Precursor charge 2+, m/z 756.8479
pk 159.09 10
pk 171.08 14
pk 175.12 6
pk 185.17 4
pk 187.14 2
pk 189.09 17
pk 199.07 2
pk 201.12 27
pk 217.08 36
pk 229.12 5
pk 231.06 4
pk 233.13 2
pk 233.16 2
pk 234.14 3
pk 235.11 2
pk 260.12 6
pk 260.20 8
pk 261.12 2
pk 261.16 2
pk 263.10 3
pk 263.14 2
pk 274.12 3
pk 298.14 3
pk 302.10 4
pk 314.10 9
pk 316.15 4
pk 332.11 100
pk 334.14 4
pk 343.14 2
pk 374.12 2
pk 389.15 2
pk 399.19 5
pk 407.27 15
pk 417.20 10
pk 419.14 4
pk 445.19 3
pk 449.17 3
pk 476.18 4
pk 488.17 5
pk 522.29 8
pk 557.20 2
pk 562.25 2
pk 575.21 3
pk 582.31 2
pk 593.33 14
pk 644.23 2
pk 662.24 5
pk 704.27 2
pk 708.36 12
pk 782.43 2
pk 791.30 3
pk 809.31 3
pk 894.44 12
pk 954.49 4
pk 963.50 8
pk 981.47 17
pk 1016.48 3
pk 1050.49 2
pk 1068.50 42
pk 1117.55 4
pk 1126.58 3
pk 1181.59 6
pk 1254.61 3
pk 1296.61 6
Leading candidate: TDDISSWDADFLK [99%]
Molecular formula: C67H97N15O25; Error: +2.1 ppm; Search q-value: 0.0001; Species: Bombyx mori; Neutral mass: 1511.681 Da; Order not fixed by the main ion series: T1-D2, L12-K13
Fragment ions:
159.09: immonium W
189.09: a2+
199.07: b2-H2O+
201.12: int(IS)
217.08: b2+
229.12: int(DI)
231.06: int(DD)
233.16: int(FL-CO)
260.20: y2+
261.16: int(FL)
263.10: int(DF)
274.12: int(SW)
298.14: int(DIS-H2O)
302.10: int(DAD)
314.10: b3-H2O+
316.15: int(DIS)
332.11: b3+
389.15: int(SWD)
407.27: y3+
417.20: a4+
445.19: b4+
449.17: int(DADF)
476.18: int(SSWD)
522.29: y4+
593.33: y5+
708.36: y6+
894.44: y7+
981.47: y8+
1050.49: y9-H2O+
1068.50: y9+
1181.59: y10+
1296.61: y11+

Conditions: Source organism: Bombyx mori. Sample conditions: material: whole animal; time: egg, freshly laid (white); stage: egg. Peptides were produced with trypsin as the protease. Which instrument and fragmentation? Orbitrap Exploris 480 and HCD.